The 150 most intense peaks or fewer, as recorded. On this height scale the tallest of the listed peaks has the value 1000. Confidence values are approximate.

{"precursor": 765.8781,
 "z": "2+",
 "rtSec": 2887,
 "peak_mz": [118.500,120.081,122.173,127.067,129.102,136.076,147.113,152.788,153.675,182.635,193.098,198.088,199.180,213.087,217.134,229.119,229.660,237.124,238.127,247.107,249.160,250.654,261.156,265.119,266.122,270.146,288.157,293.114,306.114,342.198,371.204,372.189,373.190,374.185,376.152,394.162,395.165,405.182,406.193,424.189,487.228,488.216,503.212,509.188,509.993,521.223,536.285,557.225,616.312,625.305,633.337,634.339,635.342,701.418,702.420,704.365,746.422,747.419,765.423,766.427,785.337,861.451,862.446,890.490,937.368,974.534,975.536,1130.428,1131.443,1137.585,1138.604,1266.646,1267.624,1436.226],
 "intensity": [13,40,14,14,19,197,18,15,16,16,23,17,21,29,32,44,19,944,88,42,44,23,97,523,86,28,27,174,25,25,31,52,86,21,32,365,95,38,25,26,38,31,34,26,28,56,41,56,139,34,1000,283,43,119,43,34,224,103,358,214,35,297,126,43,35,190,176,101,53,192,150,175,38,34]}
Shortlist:
1. TYEYIDIPFQNK (very strong, 99%)
Formula: C72H103N15O22; Mass error: +0.9 ppm; Bonds covered: 9 of 11; Protein's organism: Homo sapiens; Order taken from the database: T1-Y2, F9-Q10
Fragment annotation: y1 (147.113); y2 (261.156); y4 (536.285); y5 (633.337); y6 (746.422); y7 (861.451); y8 (974.534); y9 (1137.585); y10 (1266.646); b2 (265.119); b3 (394.162); b4 (557.225); b6 (785.337); y1-H2O (129.102); y3-H2O (371.204); y3-NH3 (372.189); y5-NH3 (616.312); y10-NH3++ (625.305); b2-H2O (247.107); b3-H2O (376.152); a2 (237.124); internal-ID (229.119); internal-YE (293.114); internal-PFQ (373.190); internal-PFQN (487.228); internal-EYID (521.223); immonium F (120.081); immonium Y (136.076); a2 13C (238.127); b2 13C (266.122); b3 13C (395.165); y5 13C (634.339); y5 13C2 (635.342); y6 13C (747.419); y8 13C (975.536)

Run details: The material is from Homo sapiens. Fragmented using HCD.